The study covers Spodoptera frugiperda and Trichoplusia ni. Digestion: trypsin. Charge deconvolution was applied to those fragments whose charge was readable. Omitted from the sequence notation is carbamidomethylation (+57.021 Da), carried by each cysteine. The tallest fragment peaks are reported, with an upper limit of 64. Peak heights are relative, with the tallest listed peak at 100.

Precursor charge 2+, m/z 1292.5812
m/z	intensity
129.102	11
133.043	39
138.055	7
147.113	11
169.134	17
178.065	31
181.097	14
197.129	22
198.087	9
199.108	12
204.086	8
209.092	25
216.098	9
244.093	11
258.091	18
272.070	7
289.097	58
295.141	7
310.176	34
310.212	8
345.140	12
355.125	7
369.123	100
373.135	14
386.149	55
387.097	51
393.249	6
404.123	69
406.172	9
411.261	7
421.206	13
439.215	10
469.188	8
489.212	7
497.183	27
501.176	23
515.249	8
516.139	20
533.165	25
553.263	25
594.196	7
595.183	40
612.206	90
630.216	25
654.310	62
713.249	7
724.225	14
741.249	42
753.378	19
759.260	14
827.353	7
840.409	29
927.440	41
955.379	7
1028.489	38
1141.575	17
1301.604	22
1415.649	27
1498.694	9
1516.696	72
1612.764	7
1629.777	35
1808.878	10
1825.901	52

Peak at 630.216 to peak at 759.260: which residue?
Gap: 129.044 | Match: glutamate (E) | Residue mass: 129.043

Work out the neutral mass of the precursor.
2583.148 Da; that is (m/z − 1.00728) times 2.

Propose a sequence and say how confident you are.
EPCQDEPVITNCLTSSVTNEYK (confidence 0.99)

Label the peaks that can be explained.
369.123	b3-H2O
612.206	b5-H2O
1516.696	y13
404.123	int(CQD)
654.310	y5
289.097	int(CQ)
386.149	int(PCQ)
1825.901	y16
741.249	b6-H2O
927.440	y8
133.043	imm(C(cam))
1028.489	y9
1629.777	y14
310.176	y2
840.409	y7
1415.649	y12
497.183	b4-H2O
533.165	int(CQDE)
630.216	b5
553.263	y4
209.092	b2-H2O
501.176	int(PCQD)
1301.604	y11
197.129	int(PV)
753.378	y6
258.091	int(PC)
1141.575	y10
169.134	int(PV-CO)
759.260	b6
373.135	int(QDE)
421.206	y3-H2O
345.140	int(TNE)
199.108	a2
147.113	y1
244.093	int(QD)
129.102	y1-H2O
1808.878	y16-NH3
439.215	y3
198.087	int(TN-H2O)
1498.694	y13-H2O
216.098	int(TN)
310.212	int(PVI)
955.379	b8
355.125	int(QDE-H2O)
489.212	int(ITNC)
1612.764	y14-NH3
411.261	int(PVIT)

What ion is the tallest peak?
m/z 369.123 = b3-H2O; the first 3 residues (EPC), charge 1+ after loss of water.

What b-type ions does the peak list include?
b5, b6 and b8.